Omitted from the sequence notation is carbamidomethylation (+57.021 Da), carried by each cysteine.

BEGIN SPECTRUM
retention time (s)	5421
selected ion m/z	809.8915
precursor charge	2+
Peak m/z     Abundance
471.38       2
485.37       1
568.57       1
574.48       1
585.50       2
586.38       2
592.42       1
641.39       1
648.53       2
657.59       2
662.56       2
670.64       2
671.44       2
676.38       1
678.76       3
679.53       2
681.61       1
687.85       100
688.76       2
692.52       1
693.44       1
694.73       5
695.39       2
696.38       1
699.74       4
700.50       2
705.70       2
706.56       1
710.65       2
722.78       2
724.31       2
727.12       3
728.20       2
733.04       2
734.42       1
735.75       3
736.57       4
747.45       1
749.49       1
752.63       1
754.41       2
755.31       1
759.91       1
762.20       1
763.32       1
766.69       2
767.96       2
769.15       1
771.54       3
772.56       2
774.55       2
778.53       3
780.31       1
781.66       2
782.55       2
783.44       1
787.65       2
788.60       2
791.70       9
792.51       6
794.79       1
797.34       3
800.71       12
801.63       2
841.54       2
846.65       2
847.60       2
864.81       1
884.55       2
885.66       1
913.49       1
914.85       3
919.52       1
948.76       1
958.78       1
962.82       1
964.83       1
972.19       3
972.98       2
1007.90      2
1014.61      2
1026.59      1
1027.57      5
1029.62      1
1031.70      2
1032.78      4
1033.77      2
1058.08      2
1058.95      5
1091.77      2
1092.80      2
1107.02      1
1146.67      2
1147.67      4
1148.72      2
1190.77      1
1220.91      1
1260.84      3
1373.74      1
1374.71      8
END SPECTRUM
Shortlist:
1) MIPSYGESLIEDEK[+8.0142] - 99%
Chemical formula: C64[13C]6H111N13[15N]2O26S; Monoisotopic mass: 1617.7687 Da; Cleavages seen: 4 of 13; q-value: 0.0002; Protein match: Probable malate:quinone oxidoreductase 2 (mqo2, P65424); Location: 465-478; Taxon: Staphylococcus aureus; Precursor neutral mass: 1617.768 Da; Order not shown by the fragments: M1-I2, P3-Y5, G6-E7, S8-I10, E11-K14
Ions assigned: y12++ at 687.85, y6-H2O at 736.57, b7 at 778.53, prec-H2O++ at 800.71, y7 at 841.54, y9 at 1027.57, b10 at 1091.77, b10 isotope at 1092.80, y12 at 1374.71

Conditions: The sample is from Staphylococcus aureus subsp. aureus str. Newman. Protein digestion was performed with trypsin. Peptides were fragmented with CID. Fragment m/z values are accurate only to about 0.5.